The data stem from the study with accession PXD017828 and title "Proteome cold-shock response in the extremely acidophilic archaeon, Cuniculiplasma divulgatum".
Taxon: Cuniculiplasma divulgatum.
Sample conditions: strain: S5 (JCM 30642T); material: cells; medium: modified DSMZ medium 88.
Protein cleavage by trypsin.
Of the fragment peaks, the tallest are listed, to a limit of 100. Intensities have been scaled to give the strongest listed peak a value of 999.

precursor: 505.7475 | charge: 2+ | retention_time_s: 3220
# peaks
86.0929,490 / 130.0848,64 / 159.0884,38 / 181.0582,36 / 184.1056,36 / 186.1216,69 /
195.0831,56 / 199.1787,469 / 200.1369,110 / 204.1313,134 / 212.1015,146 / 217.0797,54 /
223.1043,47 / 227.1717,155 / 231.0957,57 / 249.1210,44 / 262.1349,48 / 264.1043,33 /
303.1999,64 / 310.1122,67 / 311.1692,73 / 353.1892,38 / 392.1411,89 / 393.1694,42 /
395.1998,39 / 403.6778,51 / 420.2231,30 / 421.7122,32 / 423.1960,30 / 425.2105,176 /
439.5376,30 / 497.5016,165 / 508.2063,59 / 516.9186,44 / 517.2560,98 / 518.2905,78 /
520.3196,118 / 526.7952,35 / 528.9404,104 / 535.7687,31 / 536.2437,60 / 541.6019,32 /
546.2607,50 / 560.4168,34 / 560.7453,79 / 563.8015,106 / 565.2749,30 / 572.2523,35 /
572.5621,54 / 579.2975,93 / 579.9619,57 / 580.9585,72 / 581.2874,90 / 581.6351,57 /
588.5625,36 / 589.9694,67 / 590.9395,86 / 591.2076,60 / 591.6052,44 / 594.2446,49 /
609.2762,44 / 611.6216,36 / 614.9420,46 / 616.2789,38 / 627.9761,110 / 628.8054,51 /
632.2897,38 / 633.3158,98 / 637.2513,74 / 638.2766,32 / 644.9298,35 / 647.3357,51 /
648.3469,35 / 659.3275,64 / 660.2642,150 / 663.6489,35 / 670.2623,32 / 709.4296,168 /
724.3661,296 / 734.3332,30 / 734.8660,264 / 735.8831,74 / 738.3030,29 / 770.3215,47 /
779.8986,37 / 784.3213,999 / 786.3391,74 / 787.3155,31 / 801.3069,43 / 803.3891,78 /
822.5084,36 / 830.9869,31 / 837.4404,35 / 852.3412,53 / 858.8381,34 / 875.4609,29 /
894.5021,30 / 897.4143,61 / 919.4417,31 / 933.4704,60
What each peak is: y2 +DK at 262.1349, y4 +DM at 508.2063, y5 +E at 637.2513, y6 +F at 784.3213, y7 +I at 897.4143, b2 +LI at 227.1717, y1-NH3 at 130.0848, a2 at 199.1787
Shortlist:
* LIFEDMDK 99%
PTMs: none | Elemental formula: C45H71N9O15S | Calculated monoisotopic mass: 1009.4790 Da | Share of listed intensity explained: 23% | Backbone bonds with an ion: 5 of 7 | Protein match: Electron transfer flavoprotein subunit beta (CPM_1873, A0A1N5WPW0) | Residues: 228-235 | Taxon: Cuniculiplasma divulgatum | Observed mass: 1009.480 Da | Residues the ladder does not order: D5-M6, D7-K8